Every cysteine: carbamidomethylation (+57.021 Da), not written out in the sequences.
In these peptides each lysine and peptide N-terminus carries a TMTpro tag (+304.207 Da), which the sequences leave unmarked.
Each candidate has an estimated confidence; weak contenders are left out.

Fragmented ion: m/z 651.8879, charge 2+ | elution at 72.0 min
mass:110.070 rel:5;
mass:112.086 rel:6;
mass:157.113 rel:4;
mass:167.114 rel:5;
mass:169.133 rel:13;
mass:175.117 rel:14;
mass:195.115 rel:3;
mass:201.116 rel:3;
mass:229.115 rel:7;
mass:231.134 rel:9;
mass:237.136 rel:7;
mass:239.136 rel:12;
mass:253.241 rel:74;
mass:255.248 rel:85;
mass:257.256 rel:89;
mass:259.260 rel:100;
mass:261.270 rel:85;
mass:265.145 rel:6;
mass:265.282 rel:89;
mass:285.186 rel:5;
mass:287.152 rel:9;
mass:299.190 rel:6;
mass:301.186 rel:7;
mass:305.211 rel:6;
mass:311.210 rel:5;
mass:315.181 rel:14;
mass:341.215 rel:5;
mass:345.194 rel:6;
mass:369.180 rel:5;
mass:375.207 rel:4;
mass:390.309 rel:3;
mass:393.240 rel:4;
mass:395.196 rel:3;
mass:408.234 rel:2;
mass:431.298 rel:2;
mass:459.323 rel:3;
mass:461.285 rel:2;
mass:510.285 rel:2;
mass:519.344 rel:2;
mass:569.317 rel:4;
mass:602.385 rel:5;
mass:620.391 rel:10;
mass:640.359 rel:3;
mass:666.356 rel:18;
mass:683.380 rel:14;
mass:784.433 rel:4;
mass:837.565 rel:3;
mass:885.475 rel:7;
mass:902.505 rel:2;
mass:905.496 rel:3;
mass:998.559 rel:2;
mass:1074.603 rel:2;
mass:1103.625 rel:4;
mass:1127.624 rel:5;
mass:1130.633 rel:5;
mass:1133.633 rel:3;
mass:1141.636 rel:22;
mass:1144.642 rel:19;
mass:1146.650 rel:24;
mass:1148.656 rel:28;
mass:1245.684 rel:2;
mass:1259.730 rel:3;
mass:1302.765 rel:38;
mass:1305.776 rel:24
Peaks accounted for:
175.117 → y1
683.380 → y6
784.433 → y7
885.475 → y8
519.344 → b2
620.391 → b3
666.356 → y6-NH3
602.385 → b3-H2O
1302.765 → precursor
112.086 → imm R-NH3
305.211 → whole tag
Peptide call: LTTPPVNTR
Estimated confidence: probable, 90%
Mods: only the fixed ones; Formula: C51[13C]7H100N14[15N]2O17; Mass error: -1.2 ppm; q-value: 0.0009; Order taken from the database: P4-T8

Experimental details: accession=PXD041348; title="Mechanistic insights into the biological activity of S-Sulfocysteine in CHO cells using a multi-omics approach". The sample was prepared from Cricetulus griseus. Conditions of this sample: run type: fraction series; strain: CHO-K1 GS; material: cells; extract: tryptic peptides, high pH reversed-phase fraction; fraction: fraction 3. Digestion of the proteins employed trypsin. Acquisition was done on timsTOF Pro.